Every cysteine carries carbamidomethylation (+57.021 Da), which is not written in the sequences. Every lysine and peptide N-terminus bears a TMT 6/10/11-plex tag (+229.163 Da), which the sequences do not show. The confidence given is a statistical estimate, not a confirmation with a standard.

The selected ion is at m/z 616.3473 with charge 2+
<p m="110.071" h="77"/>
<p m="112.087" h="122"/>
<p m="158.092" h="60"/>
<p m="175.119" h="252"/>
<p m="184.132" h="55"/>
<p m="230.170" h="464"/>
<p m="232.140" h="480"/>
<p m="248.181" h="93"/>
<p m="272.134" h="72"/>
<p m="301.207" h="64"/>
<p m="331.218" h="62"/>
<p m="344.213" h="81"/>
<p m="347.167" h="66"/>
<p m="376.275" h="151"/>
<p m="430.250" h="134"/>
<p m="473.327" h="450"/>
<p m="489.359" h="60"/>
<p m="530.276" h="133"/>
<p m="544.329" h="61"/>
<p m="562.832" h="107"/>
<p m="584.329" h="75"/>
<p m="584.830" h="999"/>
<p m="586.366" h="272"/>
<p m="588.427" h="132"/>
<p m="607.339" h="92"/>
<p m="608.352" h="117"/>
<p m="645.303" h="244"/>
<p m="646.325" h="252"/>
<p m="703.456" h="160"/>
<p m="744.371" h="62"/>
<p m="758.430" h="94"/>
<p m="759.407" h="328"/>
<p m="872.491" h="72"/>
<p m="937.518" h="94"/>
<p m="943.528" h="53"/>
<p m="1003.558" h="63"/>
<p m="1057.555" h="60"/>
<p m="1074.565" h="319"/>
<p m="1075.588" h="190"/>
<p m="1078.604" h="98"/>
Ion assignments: 175.119 (y1), 586.366 (y5), 331.218 (b1), 646.325 (b4), 759.407 (b5), 872.491 (b6), 943.528 (b7), 158.092 (y1-NH3), 272.134 (y2-NH3), 607.339 (p-H2O^2), 112.087 (imm(R-NH3)), 230.170 (intact tag)
Ranked matches:
- TEADLLANR: confident, 99%
Mods: only the fixed ones
Chemical formula: C49[13C]4H91N14[15N]O18
Monoisotopic mass: 1230.6771 Da
Mass error: +2.4 ppm
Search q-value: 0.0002
Observed mass: 1230.680 Da
Likely co-fragmented peptide: NADDVLK (2+, m/z 616.87): 376.275 (y1), 489.359 (y2), 530.276 (b3), 588.427 (y3), 645.303 (b4), 703.456 (y4), 744.371 (b5)

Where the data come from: Sample from Oceanidesulfovibrio marinus. Sample conditions: run type: fraction series; strain: CS1; material: cells. Proteins were proteolysed with trypsin. Spectra were acquired by HCD fragmentation; the instrument was Q Exactive Plus.